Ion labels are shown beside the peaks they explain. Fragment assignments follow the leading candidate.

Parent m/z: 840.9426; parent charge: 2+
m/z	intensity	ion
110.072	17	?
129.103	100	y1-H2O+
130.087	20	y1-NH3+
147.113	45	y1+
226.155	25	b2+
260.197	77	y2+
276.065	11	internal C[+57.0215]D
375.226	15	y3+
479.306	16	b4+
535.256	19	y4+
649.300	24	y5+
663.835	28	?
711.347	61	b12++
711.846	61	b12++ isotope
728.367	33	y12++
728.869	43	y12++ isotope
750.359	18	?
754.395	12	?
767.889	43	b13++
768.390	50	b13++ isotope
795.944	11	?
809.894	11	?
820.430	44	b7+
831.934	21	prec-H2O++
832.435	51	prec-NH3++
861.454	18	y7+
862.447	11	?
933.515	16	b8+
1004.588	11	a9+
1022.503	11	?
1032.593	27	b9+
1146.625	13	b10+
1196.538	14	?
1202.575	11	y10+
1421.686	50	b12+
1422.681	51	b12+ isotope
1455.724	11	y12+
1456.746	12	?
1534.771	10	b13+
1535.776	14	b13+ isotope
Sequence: PKPRPEDIVNC[+57.0215]DLK [99%]
PTMs: carbamidomethylation on C11
Theoretical neutral mass: 1679.8665 Da
Mass error: +2.5 ppm
Protein match: Alpha-parvin (PARVA, Q9NVD7)
Location: 342-355
Protein's organism: Homo sapiens
Observed mass: 1679.871 Da

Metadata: Organism(s): Homo sapiens. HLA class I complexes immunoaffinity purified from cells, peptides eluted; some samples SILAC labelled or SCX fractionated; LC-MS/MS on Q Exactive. Sample details: material: cells; extract: HLA class I bound peptides (immunoprecipitation); fraction: SCX fraction 2. Which fragmentation method? HCD.